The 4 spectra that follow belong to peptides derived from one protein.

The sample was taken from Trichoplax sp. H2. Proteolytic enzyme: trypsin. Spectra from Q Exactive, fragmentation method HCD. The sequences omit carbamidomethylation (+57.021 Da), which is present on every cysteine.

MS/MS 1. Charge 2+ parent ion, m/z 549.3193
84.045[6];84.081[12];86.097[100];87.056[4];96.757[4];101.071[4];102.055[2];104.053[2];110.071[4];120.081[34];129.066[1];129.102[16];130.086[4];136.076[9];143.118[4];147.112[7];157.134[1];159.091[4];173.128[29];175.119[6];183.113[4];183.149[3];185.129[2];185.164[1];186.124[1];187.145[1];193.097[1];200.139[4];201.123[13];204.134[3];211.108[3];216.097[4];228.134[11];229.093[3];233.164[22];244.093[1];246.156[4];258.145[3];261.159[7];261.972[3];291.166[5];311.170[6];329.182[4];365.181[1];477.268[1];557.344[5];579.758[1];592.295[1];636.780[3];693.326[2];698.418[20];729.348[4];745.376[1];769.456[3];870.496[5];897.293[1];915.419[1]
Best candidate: INTAPLLEAR, confident
Ion assignments: [(84.045, "immonium E-H2O"), (86.097, "immonium L/I"), (87.056, "immonium N"), (102.055, "immonium E"), (175.119, "y1"), (200.139, "a2"), (211.108, "b2-NH3"), (216.097, "internal-NT"), (228.134, "b2"), (246.156, "y2"), (311.170, "b3-H2O"), (329.182, "b3"), (698.418, "y6"), (769.456, "y7"), (870.496, "y8")]
Probably mixed in: IFINNEWHDSVSGK, 3+, precursor 549.27. Ions: y1 147.112, y2 204.134, b2 261.159, y3 291.166, y5 477.268, y6 592.295, y7 729.348

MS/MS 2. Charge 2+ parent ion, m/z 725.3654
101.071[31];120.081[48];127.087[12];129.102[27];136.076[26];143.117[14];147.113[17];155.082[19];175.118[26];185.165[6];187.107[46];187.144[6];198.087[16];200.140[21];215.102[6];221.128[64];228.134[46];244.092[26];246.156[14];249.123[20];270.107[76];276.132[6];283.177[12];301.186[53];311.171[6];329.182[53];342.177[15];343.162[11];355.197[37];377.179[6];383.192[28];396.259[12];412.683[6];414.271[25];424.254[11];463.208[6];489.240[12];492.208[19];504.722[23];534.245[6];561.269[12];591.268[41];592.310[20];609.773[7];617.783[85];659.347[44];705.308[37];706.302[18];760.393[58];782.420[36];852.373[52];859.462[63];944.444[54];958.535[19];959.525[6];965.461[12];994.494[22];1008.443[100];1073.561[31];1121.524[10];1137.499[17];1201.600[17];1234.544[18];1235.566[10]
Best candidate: TFQDVVTGLNEAR, fairly confident
Ion assignments: [(101.071, "immonium Q"), (120.081, "immonium F"), (175.118, "y1"), (221.128, "a2"), (246.156, "y2"), (249.123, "b2"), (343.162, "internal-QDV"), (377.179, "b3"), (489.240, "y4"), (492.208, "b4"), (591.268, "b5"), (592.310, "y11-H2O++"), (659.347, "y6"), (760.393, "y7"), (859.462, "y8"), (958.535, "y9"), (1073.561, "y10")]
Probably mixed in: DVPGDIFNGACQR, 2+, precursor 724.83. Ions: b2 215.102, y3 463.208, y4 534.245, y6 705.308, y7 852.373, y8 965.461

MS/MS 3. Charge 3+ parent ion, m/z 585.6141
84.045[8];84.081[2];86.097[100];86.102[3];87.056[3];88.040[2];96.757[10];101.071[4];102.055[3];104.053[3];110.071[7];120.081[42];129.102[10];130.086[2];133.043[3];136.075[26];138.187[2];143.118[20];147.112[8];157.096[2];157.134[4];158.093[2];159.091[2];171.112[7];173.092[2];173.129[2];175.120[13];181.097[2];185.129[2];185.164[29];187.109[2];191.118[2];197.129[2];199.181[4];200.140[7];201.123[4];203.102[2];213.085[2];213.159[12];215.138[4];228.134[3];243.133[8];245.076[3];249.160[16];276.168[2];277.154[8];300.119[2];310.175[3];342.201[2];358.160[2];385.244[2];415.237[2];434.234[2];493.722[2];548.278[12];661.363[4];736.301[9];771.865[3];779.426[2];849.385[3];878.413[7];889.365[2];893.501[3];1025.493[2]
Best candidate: AVTTDELFGCINSATR, fairly confident
Ion assignments: [(84.045, "immonium E-H2O"), (86.097, "immonium L/I"), (87.056, "immonium N"), (88.040, "immonium D"), (102.055, "immonium E"), (120.081, "immonium F"), (133.043, "immonium C(cam)"), (143.118, "a2"), (158.093, "y1-NH3"), (171.112, "b2"), (173.092, "internal-AT"), (173.129, "internal-VT-CO"), (175.120, "y1"), (200.140, "internal-IN-CO"), (201.123, "internal-VT"), (203.102, "internal-TT"), (215.138, "internal-EL-CO"), (228.134, "internal-IN"), (243.133, "internal-EL"), (245.076, "internal-DE"), (276.168, "y2"), (358.160, "internal-DEL"), (434.234, "y4"), (548.278, "y5"), (661.363, "y6"), (878.413, "y8"), (1025.493, "y9")]

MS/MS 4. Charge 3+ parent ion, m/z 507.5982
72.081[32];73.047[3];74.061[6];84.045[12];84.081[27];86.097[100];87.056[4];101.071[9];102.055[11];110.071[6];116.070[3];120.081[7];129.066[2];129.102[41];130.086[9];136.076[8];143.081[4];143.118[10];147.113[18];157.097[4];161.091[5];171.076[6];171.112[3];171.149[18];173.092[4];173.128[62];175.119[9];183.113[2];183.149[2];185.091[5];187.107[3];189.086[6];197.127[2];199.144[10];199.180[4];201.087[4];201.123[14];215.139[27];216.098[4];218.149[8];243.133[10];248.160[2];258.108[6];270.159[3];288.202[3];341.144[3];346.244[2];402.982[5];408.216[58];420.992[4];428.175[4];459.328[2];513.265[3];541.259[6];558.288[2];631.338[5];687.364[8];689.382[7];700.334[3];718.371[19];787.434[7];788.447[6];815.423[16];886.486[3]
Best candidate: LESTSSQVDDLKAK, confident
Ion assignments: [(72.081, "immonium V"), (74.061, "y1++"), (84.045, "immonium E-H2O"), (84.081, "immonium K-NH3"), (86.097, "immonium L/I"), (101.071, "immonium Q"), (102.055, "immonium E"), (129.102, "y1-H2O"), (130.086, "y1-NH3"), (147.113, "y1"), (201.123, "y2-NH3"), (215.139, "a2"), (218.149, "y2"), (243.133, "b2"), (346.244, "y3"), (459.328, "y4"), (689.382, "y6"), (788.447, "y7")]

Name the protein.
AAA+ ATPase domain-containing protein (TRIADDRAFT_20411, B3RPT9, Trichoplax adhaerens).